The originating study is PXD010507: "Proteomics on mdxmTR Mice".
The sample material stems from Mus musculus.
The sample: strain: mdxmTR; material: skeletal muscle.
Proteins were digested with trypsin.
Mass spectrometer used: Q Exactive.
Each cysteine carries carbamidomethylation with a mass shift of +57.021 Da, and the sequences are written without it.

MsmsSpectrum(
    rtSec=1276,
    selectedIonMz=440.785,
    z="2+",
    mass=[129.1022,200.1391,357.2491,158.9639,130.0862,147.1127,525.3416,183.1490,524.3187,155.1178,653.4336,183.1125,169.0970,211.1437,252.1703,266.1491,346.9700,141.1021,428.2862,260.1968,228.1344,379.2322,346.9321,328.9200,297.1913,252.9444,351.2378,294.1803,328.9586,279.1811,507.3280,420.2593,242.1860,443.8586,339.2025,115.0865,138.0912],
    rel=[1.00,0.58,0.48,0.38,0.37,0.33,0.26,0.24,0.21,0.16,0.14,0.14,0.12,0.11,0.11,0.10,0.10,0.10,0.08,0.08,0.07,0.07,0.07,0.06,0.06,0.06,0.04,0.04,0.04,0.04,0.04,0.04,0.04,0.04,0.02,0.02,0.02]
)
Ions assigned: y1 +K = 147.1127; y2 +I = 260.1968; y3 +P = 357.2491; y4 +A = 428.2862; y5 +P = 525.3416; y6 +K = 653.4336; b2 +NL = 228.1344; b5 +KPA = 524.3187; y1-H2O = 129.1022; y1-NH3 = 130.0862; y2-H2O = 242.1860; b3-NH3 = 339.2025; a2 = 200.1391; internal PA-CO = 141.1021; internal PA = 169.0970; internal PI-CO = 183.1490; internal PI = 211.1437; internal PAP = 266.1491; internal KPA = 297.1913; internal PAPI = 379.2322
Candidates: {"NLKPAPIK": "confident"}
Elemental formula: C41H73N11O10
Intensity explained: 76%
Source protein: Pregnancy zone protein (Pzp, Q61838)
Taxon: Mus musculus
Residues the ladder does not order: N1-L2